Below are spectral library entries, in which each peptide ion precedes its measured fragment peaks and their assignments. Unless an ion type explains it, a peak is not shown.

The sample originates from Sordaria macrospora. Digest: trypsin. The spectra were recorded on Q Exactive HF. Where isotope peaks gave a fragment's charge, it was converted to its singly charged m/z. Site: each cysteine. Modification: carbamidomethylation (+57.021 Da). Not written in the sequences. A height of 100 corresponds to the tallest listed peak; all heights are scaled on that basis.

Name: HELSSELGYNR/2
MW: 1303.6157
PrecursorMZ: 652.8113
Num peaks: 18
102.056 5 immonium E
110.072 100 immonium H
136.076 9 immonium Y
171.113 6 int(LG)
175.119 20 y1
201.122 5 int(LS)
239.115 33 a2
249.099 20 b2-18
267.109 78 b2
362.183 31 b3-18
380.194 10 b3
509.251 6 y4
622.335 12 y5
838.408 13 y7
925.438 39 y8
1038.524 75 y9
1167.566 39 y10
1304.628 84 parent
Est. probability: 99%

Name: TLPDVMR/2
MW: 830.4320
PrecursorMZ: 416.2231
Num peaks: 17
70.066 33 immonium P
72.082 43 immonium V
74.061 5 a1
86.097 79 immonium L/I
112.087 2 immonium R-17
158.093 5 y1-17
175.120 35 y1
185.091 3 int(PD-28)
187.145 100 a2
197.129 2 b2-18
213.088 10 int(PD)
215.140 12 b2
306.160 2 y2
312.156 5 int(PDV)
405.227 24 y3
520.256 20 y4
617.309 93 y5
Est. probability: 98%

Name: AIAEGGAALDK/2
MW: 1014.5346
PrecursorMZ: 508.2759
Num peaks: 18
84.045 4 immonium E-18
84.082 8 immonium K-17
86.097 100 immonium L/I
102.056 5 immonium E
129.103 11 y1-18
130.087 3 y1-17
147.113 8 y1
157.134 54 a2
185.129 25 b2
256.167 5 b3
257.124 3 int(GGAA)
262.140 4 y2
375.227 3 y3
442.229 4 b5
570.286 4 b7
631.344 16 y7
760.386 5 y8
831.422 23 y9
Est. probability: 99%